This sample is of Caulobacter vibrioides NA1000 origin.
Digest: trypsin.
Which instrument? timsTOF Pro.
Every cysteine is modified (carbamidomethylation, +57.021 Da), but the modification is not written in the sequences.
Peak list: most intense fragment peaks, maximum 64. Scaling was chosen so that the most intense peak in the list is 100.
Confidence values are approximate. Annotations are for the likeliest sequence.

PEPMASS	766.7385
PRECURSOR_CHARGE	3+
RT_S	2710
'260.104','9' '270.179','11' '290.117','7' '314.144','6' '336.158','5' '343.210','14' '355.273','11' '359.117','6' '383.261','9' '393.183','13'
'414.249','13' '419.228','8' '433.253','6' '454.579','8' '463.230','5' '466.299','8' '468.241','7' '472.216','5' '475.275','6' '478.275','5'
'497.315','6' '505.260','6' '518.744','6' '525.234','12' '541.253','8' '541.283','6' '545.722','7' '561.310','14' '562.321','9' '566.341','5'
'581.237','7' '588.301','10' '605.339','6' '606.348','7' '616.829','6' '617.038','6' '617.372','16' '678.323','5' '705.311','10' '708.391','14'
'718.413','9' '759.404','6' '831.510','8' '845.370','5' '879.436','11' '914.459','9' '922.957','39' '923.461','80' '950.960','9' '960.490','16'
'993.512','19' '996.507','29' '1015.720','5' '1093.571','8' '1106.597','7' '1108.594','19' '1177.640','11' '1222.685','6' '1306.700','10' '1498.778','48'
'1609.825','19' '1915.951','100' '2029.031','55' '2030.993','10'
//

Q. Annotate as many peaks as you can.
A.
- 343.210: y3 +PAR
- 414.249: y4 +A
- 561.310: y5 +F
- 708.391: y6 +F
- 993.512: y9 +GDL
- 1106.597: y10 +I
- 1177.640: y11 +A
- 1498.778: y14 +PSH
- 879.436: y16 2+ +MQ
- 922.957: y17 2+ +S
- 1915.951: y18 +A
- 2029.031: y19 +I
- 270.179: b3 +LGV
- 383.261: b4 +I
- 1609.825: y15-NH3
- 914.459: y17-NH3 2+
- 588.301: b12-NH3 2+
- 260.104: internal-MQ
- 290.117: internal-ASM
- 463.230: internal-FFAP
- 923.461: y17 2+ isotope

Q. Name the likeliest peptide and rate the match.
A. LGVIASMQPSHAIGDLFFAPAR
Probability: 0.99

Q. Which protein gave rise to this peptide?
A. Metal-dependent hydrolase (CCNA_00695, A0A0H3C7L1), residues 394 to 415.